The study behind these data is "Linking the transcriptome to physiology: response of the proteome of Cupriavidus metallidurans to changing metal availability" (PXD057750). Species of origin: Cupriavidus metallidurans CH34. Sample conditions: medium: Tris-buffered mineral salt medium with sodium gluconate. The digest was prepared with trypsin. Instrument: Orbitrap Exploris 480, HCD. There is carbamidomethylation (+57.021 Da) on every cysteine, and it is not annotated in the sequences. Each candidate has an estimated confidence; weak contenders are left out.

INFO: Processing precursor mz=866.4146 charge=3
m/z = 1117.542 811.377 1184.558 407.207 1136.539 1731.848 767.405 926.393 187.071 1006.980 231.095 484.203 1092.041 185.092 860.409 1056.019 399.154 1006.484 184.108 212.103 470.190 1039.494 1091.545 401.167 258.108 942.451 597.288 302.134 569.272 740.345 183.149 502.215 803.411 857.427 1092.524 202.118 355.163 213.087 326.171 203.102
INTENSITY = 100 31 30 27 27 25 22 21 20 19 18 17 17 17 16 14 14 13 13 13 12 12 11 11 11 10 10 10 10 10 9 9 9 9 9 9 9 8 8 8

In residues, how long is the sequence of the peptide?
It has 23 residues.

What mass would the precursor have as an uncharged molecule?
The calculation (m/z − 1.00728) × 3 returns 2596.222 Da.

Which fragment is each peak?
y3 +TMR at 407.21, y6 +FAD at 740.35, y7 +A at 811.38, y8 +D at 926.39, y9 +L at 1039.49, y10 +P at 1136.54, y14^2 at 803.41, y16^2 +YD at 942.45, y17^2 +Q at 1006.48, y18^2 +V at 1056.02, y19^2 +A at 1091.55, y21^2 +GE at 1184.56, b2-H2O at 212.10, b2-NH3 at 213.09, b4-NH3 at 399.15, b5-NH3 at 470.19, a2 at 202.12, p-H2O^3 at 860.41, internal GE at 187.07, internal GEA at 258.11, internal PLD at 326.17, y17^2+i at 1006.98, y19^2+i at 1092.04

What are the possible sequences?
QTGEAVQYDRLEAPLDAFADTMR
Certainty: 0.99

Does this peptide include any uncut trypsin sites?
1, located after R10.

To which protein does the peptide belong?
Shikimate dehydrogenase (NADP(+)) (aroE, Q1LIV0), residues 43 to 65.

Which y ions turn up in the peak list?
y3, y6, y7, y8, y9, y10, y14, y16, y17, y18, y19 and y21.